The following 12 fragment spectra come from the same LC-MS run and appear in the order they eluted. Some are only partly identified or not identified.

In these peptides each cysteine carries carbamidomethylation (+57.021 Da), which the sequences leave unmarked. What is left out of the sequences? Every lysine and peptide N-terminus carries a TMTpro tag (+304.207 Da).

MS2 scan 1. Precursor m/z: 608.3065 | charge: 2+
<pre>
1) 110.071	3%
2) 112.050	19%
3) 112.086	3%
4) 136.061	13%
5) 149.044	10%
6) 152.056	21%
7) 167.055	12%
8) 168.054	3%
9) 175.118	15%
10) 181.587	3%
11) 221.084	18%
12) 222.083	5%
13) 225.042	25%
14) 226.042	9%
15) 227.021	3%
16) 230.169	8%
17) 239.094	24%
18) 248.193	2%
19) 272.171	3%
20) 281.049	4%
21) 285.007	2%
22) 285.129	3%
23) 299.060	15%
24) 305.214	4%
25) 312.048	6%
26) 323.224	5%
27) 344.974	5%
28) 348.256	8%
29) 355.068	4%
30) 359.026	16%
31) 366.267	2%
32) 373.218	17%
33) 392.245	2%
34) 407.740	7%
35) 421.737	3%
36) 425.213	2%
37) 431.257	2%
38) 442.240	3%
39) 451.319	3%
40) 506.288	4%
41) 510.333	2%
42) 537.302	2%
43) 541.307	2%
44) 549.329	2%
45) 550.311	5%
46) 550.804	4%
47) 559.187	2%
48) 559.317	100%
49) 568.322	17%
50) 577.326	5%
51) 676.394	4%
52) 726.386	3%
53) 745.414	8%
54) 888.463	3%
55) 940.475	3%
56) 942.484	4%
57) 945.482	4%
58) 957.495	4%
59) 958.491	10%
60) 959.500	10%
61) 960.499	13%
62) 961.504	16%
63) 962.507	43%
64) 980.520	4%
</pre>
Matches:
* SNAVS[Phospho]PTR (0.99)
Monoisotopic mass: 1214.5981 Da
Source protein: La-related protein 4 (Larp4, Q8BWW4)
Order taken from the database: P6-T7
Fragment assignments:
175.12	y1
373.22	y3
392.25	b1
506.29	b2
577.33	b3
676.39	b4
442.24	y4-H3PO4
541.31	y5-H3PO4
726.39	y7-H3PO4
745.41	b5-H3PO4
549.33	a3
559.32	prec-H3PO4++
112.09	imm(R-NH3)
305.21	cleaved tag

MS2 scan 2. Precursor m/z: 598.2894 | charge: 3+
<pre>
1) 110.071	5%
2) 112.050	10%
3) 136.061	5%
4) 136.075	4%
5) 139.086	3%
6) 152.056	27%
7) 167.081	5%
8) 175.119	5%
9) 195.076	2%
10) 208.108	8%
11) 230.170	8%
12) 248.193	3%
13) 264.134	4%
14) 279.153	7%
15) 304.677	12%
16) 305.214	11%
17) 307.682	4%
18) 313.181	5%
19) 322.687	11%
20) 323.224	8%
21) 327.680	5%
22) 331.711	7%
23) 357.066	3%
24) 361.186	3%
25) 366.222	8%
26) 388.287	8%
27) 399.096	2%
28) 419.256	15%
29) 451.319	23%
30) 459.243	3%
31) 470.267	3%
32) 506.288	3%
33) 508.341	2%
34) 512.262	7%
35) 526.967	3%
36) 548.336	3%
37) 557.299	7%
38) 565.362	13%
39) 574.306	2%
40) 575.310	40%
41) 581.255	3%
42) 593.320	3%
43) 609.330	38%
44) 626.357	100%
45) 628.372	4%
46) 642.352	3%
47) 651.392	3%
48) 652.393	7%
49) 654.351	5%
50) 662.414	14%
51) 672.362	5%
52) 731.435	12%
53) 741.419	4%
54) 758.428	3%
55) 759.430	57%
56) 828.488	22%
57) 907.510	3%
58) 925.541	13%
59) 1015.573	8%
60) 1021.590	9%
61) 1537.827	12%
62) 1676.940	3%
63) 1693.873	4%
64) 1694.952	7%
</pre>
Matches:
* NSS[Phospho]PPPS[Phospho]PNK (0.98)
Monoisotopic mass: 1791.8455 Da
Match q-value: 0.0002
Source protein: Plasma membrane calcium-transporting ATPase 1 (Atp2b1, G5E829)
Order taken from the database: S3-P4, P5-S7
Fragment assignments:
451.32	y1
565.36	y2
662.41	y3
331.71	y3++
512.26	y6++
419.26	b1
506.29	b2
548.34	y2-NH3
731.44	y4-H3PO4
366.22	y4-H3PO4++
828.49	y5-H3PO4
925.54	y6-H3PO4
575.31	b3-H3PO4
672.36	b4-H3PO4
305.21	cleaved tag

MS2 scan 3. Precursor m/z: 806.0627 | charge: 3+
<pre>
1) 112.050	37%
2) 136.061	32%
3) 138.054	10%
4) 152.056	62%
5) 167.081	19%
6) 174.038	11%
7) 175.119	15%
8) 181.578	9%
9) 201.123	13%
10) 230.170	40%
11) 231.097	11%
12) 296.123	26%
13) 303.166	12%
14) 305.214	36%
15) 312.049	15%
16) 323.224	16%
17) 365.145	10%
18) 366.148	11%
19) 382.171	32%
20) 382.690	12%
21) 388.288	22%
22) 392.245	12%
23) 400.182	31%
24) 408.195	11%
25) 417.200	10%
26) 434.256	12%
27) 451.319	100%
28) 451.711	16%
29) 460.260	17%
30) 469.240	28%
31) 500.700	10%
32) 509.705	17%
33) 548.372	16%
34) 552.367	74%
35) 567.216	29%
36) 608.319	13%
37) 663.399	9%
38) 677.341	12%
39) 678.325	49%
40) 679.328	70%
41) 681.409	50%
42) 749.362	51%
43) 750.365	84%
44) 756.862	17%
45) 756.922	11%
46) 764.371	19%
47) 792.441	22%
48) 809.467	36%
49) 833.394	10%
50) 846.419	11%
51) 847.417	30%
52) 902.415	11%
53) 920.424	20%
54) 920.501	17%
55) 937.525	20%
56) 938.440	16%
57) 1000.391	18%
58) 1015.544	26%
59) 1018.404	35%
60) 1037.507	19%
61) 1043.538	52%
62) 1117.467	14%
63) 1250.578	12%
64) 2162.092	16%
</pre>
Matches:
* STDS[Phospho]SSSVSGSLQQETK (0.65)
* STDSS[Phospho]SSVSGSLQQETK (0.30)
These differ only in where the modification sits.
Source protein: Caspase activity and apoptosis inhibitor 1 (Caap1, Q8VDY9)
Fragment assignments (top candidate):
451.32	y1
552.37	y2
681.41	y3
809.47	y4
937.53	y5
392.25	b1
608.32	b3
663.40	y3-H2O
792.44	y4-NH3
920.50	y5-NH3
460.26	y5-H2O++
677.34	b4-H3PO4
764.37	b5-H3PO4
938.44	b7-H3PO4
1018.40	b7-H2O
1037.51	b8-H3PO4
1117.47	b8-H2O
305.21	cleaved tag

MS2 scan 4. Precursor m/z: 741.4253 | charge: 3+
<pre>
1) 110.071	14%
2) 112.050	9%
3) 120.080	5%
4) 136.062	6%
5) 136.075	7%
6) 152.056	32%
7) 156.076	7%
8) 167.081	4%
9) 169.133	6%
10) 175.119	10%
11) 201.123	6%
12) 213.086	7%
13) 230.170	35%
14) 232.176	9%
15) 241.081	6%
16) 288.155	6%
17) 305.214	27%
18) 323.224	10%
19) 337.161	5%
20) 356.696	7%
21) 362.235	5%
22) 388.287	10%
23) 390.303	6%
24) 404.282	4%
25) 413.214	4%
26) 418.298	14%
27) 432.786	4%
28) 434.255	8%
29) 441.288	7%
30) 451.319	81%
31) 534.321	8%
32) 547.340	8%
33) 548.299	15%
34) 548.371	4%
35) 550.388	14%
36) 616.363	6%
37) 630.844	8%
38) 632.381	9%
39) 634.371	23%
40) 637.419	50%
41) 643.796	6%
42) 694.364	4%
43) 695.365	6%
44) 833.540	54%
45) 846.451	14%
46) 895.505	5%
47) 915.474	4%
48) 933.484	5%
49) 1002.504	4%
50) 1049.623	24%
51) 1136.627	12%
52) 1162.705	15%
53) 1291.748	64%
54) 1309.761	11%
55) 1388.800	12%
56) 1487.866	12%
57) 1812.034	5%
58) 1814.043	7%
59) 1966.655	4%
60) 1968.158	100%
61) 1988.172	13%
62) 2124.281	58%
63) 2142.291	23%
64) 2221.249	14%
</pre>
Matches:
* GKS[Phospho]GEIEPVSVK (0.99)
Monoisotopic mass: 2221.2541 Da
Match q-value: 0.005
Order taken from the database: K2-I6, P8-V9
Fragment assignments:
451.32	y1
550.39	y2
637.42	y3
833.54	y5
362.24	b1
630.84	b6++
695.37	b7++
1049.62	b5-H3PO4
1162.71	b6-H3PO4
1291.75	b7-H3PO4
1388.80	b8-H3PO4
1487.87	b9-H3PO4
305.21	cleaved tag

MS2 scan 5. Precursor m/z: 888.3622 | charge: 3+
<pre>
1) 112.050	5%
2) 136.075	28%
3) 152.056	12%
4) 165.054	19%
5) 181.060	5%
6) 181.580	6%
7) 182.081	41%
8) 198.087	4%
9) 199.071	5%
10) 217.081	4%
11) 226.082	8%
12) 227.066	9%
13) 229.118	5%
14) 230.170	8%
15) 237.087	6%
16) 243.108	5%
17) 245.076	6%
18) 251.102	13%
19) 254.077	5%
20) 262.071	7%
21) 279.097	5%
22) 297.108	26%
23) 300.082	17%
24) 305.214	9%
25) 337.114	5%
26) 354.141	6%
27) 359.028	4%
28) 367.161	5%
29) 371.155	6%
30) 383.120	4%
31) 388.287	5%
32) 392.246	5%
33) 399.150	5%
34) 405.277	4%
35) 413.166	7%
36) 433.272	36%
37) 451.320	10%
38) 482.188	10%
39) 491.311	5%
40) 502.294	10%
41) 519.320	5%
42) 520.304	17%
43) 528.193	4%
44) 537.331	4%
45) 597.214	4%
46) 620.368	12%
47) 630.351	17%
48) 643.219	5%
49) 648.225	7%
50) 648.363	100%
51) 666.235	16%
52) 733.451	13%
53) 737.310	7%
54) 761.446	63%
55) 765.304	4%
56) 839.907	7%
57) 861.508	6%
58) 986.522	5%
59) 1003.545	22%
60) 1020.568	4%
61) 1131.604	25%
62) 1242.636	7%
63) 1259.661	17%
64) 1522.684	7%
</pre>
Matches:
* QSQIQNQQSS[Phospho]DLDS[Phospho]DVEDY (0.40)
* QSQIQNQQS[Phospho]S[Phospho]DLDSDVEDY (0.35)
* QSQIQNQQS[Phospho]SDLDS[Phospho]DVEDY (0.20)
These differ only in where the modification sits.
Source protein: DNA ligase 1 (Lig1, P37913)
Fragment assignments (top candidate):
182.08	y1
297.11	y2
433.27	b1
520.30	b2
648.36	b3
761.45	b4
1003.55	b6
1131.60	b7
1259.66	b8
279.10	y2-H2O
502.29	b2-H2O
630.35	b3-H2O
986.52	b6-NH3
1242.64	b8-NH3
405.28	a1
620.37	a3
733.45	a4
217.08	internal-ED-CO
227.07	internal-ED-H2O
229.12	internal-DL
243.11	internal-QN
245.08	internal-ED
136.08	imm(Y)
305.21	cleaved tag

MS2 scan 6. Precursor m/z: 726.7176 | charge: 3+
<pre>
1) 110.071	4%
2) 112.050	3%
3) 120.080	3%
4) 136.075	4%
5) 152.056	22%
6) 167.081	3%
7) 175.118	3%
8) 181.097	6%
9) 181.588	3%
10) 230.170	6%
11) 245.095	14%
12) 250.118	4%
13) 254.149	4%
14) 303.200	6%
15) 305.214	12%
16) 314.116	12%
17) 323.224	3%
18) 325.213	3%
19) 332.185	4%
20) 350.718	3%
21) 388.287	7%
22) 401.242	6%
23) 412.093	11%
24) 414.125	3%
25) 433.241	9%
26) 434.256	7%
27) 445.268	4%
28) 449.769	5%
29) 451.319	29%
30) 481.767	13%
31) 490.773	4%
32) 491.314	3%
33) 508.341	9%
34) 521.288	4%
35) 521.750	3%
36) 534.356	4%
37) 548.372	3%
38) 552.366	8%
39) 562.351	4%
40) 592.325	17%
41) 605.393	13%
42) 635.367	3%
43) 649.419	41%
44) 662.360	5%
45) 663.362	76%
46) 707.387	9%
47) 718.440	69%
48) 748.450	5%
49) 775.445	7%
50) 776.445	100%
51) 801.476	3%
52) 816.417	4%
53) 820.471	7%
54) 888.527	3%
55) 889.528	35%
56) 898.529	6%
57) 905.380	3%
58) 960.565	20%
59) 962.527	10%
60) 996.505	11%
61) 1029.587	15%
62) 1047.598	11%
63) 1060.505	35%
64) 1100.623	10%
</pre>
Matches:
* ESAALLASAPM[Oxidation]S[Phospho]PTK (0.99)
Monoisotopic mass: 2177.1300 Da
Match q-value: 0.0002
Source protein: Sodium channel modifier 1 (Scnm1, Q8K136)
Order taken from the database: P10-M11
Fragment assignments:
451.32	y1
552.37	y2
649.42	y3
325.21	y3++
816.42	y4
1060.51	y6
434.26	b1
521.29	b2
592.33	b3
663.36	b4
776.45	b5
889.53	b6
960.57	b7
1047.60	b8
534.36	y2-H2O
718.44	y4-H3PO4
433.24	y5-H3PO4++
962.53	y6-H3PO4
996.51	y6-CH4SO
481.77	y6-H3PO4++
521.75	y6-H2O++
1029.59	b8-H2O
1100.62	b9-H2O
635.37	a4
748.45	a5
245.10	internal-PM[Oxidation]
412.09	internal-PM[Oxidation]S[Phospho]
305.21	cleaved tag

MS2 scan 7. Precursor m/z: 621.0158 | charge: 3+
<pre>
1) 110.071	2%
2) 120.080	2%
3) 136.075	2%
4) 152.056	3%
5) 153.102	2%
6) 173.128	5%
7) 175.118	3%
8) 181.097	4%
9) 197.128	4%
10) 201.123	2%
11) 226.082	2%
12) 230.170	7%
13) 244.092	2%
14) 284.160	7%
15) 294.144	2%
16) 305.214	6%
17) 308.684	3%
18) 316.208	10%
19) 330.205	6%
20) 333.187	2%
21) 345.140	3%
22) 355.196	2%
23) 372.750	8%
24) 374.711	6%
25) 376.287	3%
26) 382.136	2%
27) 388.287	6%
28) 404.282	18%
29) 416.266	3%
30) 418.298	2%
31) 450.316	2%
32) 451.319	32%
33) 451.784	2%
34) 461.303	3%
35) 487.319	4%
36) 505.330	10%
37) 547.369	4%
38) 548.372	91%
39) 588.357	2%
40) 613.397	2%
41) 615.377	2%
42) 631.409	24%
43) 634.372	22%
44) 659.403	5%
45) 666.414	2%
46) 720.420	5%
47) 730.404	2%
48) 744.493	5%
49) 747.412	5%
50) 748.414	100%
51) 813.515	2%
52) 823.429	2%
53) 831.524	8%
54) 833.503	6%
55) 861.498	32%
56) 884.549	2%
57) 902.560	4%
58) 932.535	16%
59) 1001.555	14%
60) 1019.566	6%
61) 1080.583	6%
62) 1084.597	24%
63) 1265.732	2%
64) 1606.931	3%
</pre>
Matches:
* VTENLASLT[Phospho]PK (0.99)
Monoisotopic mass: 1860.0255 Da
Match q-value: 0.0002
Source protein: Splicing factor ESS-2 homolog (Ess2, O70279)
Order taken from the database: L8-T9
Fragment assignments:
451.32	y1
548.37	y2
404.28	b1
505.33	b2
634.37	b3
748.41	b4
861.50	b5
932.54	b6
1019.57	b7
631.41	y3-H3PO4
316.21	y3-H3PO4++
744.49	y4-H3PO4
372.75	y4-H3PO4++
831.52	y5-H3PO4
416.27	y5-H3PO4++
902.56	y6-H3PO4
451.78	y6-H3PO4++
487.32	b2-H2O
730.40	b4-H2O
1001.56	b7-H2O
376.29	a1
720.42	a4
833.50	a5
588.36	prec-H3PO4+++
173.13	internal-SL-CO
201.12	internal-SL
226.08	internal-EN-H2O
244.09	internal-EN
345.14	internal-TEN
382.14	internal-SLT[Phospho]
305.21	cleaved tag

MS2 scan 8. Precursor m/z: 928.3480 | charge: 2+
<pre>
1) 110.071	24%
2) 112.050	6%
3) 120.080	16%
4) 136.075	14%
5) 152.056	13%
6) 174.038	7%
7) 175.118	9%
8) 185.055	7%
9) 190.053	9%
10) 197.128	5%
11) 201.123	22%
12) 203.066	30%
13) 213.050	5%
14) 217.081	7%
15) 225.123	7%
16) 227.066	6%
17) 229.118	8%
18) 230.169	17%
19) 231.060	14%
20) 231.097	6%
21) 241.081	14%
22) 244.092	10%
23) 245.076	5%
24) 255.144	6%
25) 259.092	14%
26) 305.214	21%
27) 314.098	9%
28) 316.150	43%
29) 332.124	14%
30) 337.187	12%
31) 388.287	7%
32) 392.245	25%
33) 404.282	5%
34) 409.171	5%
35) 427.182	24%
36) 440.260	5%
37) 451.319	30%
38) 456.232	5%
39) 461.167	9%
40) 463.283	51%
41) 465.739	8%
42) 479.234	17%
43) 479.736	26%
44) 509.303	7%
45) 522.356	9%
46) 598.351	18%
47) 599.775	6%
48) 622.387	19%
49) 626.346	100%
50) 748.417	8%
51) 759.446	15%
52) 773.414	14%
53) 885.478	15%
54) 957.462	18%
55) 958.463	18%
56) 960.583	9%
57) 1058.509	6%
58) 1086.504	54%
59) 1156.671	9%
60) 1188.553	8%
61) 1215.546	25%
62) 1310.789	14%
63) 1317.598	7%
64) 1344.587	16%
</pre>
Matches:
* SAYFS[Phospho]DEEELS[Phospho]D (0.99)
Monoisotopic mass: 1854.6810 Da
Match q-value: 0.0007
Source protein: Zinc finger CCHC-type and RNA-binding motif-containing protein 1 (Zcrb1, Q9CZ96)
Order taken from the database: S5-D12
Fragment assignments:
392.25	b1
463.28	b2
626.35	b3
773.41	b4
203.07	y2-H3PO4
316.15	y3-H3PO4
957.46	b6-H3PO4
1086.50	b7-H3PO4
1215.55	b8-H3PO4
1344.59	b9-H3PO4
598.35	a3
217.08	internal-DE-CO
227.07	internal-DE-H2O
231.10	internal-EE-CO
241.08	internal-EE-H2O
245.08	internal-DE
259.09	internal-EE
120.08	imm(F)
136.08	imm(Y)
305.21	cleaved tag
958.46	b6-H3PO4 iso1

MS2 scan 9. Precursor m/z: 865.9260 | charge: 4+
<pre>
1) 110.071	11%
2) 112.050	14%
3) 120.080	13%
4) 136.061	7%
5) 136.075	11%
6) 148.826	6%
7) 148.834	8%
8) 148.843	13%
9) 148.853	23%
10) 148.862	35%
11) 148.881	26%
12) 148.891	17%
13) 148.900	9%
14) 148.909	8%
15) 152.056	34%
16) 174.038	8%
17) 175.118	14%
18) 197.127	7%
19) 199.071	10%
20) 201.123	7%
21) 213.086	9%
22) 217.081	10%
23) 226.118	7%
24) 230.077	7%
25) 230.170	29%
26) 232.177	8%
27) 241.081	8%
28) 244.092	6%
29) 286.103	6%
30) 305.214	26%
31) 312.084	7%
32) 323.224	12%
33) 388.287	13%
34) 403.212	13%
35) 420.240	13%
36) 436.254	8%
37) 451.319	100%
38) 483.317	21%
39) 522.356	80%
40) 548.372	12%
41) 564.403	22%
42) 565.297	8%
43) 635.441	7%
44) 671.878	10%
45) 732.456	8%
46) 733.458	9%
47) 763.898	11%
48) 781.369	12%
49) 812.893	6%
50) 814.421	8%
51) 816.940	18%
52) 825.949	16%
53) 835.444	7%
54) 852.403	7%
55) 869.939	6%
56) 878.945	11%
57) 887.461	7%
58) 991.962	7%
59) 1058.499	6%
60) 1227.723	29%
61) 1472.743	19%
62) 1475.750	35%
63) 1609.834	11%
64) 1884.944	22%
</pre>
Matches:
* DIKFDDS[Phospho]DTEQIAEEGDDNLAK (0.95)
Monoisotopic mass: 3459.6752 Da
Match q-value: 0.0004
Source protein: 1-phosphatidylinositol 3-phosphate 5-kinase (Pikfyve, D3Z5N5)
Order taken from the database: I2-K3, F4-D5, S7-D8, T9-Q11, I12-N19
Fragment assignments:
451.32	y1
522.36	y2
635.44	y3
420.24	b1
483.32	b3++
1227.72	b5
671.88	b6++
812.89	b8++
991.96	b11++
732.46	y4-NH3
763.90	b8-H3PO4++
814.42	b9-H3PO4++
878.95	b10-H3PO4++
1884.94	b11-H3PO4
120.08	imm(F)
305.21	cleaved tag

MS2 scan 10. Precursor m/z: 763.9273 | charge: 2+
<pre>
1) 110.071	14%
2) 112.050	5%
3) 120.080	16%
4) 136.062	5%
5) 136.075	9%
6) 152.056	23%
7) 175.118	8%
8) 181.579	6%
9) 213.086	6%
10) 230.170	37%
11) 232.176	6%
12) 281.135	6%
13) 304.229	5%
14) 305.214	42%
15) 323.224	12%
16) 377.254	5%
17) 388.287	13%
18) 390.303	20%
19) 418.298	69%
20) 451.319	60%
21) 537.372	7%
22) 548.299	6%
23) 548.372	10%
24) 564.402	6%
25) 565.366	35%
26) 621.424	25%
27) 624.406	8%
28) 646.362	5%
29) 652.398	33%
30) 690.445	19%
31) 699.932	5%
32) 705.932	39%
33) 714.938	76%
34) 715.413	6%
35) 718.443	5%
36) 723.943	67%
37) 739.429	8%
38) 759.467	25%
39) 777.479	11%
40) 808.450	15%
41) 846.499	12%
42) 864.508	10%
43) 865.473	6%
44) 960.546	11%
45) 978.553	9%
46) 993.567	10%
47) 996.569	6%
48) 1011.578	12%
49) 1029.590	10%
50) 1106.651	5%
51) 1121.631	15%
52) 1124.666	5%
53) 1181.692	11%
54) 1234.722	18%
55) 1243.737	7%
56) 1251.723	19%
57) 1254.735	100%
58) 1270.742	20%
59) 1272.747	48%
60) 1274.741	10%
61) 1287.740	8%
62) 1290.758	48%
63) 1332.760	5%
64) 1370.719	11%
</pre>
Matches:
* LFSSS[Phospho]GLK (0.98)
Monoisotopic mass: 1525.8402 Da
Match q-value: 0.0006
Source protein: A-kinase anchor protein 12 (Akap12, Q9WTQ5)
Order taken from the database: none
Fragment assignments:
451.32	y1
564.40	y2
621.42	y3
418.30	b1
565.37	b2
652.40	b3
739.43	b4
690.45	y4-H3PO4
777.48	y5-H3PO4
864.51	y6-H3PO4
1011.58	y7-H3PO4
808.45	b5-H3PO4
865.47	b6-H3PO4
978.55	b7-H3PO4
390.30	a1
537.37	a2
624.41	a3
714.94	prec-H3PO4++
120.08	imm(F)
305.21	cleaved tag

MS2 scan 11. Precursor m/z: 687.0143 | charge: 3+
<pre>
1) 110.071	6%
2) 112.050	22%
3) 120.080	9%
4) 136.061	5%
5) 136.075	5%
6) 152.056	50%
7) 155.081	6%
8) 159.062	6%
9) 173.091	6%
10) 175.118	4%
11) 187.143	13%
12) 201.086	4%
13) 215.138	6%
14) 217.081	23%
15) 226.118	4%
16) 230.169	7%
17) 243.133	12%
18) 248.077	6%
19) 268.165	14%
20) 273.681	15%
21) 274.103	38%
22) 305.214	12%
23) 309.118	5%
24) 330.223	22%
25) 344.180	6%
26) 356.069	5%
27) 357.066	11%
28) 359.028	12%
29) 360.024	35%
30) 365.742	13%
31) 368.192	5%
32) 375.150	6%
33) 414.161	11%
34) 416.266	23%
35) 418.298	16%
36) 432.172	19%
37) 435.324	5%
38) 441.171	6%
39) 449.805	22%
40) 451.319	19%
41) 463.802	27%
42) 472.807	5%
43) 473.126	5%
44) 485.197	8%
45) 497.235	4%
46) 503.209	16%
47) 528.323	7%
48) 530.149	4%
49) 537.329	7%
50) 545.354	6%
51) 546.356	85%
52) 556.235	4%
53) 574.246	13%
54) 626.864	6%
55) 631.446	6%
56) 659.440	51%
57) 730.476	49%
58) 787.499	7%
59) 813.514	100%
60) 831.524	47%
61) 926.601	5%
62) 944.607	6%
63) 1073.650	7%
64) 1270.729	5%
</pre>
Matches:
* LQLATLEAGSVAAGTGS[Phospho]E (0.98)
Monoisotopic mass: 2058.0207 Da
Source protein: Transmembrane protein 238 (Tmem238, A9JSM3)
Order taken from the database: A8-A13, T15-E18
Fragment assignments:
473.13	y4
530.15	y5
418.30	b1
546.36	b2
659.44	b3
730.48	b4
831.52	b5
944.61	b6
1073.65	b7
217.08	y2-H3PO4
274.10	y3-H3PO4
375.15	y4-H3PO4
432.17	y5-H3PO4
503.21	y6-H3PO4
574.25	y7-H3PO4
813.51	b5-H2O
926.60	b6-H2O
1270.73	b10-H2O
631.45	a3
155.08	internal-AT-H2O
173.09	internal-AT
187.14	internal-TL-CO
201.09	internal-EA
215.14	internal-TL
243.13	internal-LE
344.18	internal-TLE
305.21	cleaved tag

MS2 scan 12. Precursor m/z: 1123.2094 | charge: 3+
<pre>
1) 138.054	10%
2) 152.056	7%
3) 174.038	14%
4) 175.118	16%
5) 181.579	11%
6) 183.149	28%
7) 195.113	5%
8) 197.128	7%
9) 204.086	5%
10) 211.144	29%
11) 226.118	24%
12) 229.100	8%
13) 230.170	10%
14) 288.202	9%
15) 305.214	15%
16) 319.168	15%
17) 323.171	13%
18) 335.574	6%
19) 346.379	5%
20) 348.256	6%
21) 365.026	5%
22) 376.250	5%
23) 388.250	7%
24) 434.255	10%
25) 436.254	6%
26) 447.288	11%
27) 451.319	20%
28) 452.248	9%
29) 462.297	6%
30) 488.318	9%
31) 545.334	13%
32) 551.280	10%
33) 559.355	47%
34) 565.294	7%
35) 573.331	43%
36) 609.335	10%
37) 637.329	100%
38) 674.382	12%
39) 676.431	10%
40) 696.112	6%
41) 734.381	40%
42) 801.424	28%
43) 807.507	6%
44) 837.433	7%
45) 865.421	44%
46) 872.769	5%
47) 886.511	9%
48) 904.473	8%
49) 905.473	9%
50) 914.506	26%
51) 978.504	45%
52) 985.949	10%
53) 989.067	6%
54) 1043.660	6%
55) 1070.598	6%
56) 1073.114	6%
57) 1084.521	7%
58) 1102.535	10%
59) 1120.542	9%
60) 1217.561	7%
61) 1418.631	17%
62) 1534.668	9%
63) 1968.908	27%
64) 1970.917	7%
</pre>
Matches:
* M[Oxidation]GQPMLPILPPQLDSNDS[Phospho]ETEDATVLR (0.50)
* M[Oxidation]GQPMLPILPPQLDS[Phospho]NDSETEDATVLR (0.45)
These differ only in where the modification sits.
Source protein: FK506-binding protein 15 (Fkbp15, Q6P9Q6)
Fragment assignments (top candidate):
175.12	y1
288.20	y2
488.32	y4
559.36	y5
674.38	y6
904.47	y8
452.25	b1
637.33	b3
734.38	b4
865.42	b5
978.50	b6
1102.54	y10-H3PO4
1217.56	y11-H3PO4
1418.63	y13-H3PO4
1968.91	y18-H3PO4
573.33	b3-CH4SO
801.42	b5-CH4SO
914.51	b6-CH4SO
609.34	a3
183.15	internal-LP-CO
195.11	internal-PP
211.14	internal-LP
226.12	internal-QP
229.10	internal-PM
323.17	internal-PPQ
436.25	internal-LPPQ
551.28	internal-PPQLD
305.21	cleaved tag
905.47	y8 iso1

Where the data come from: Sample from Mus musculus. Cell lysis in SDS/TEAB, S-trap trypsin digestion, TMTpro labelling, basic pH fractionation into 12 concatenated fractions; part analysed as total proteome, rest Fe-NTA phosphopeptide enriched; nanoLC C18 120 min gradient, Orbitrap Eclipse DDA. The digestion used trypsin.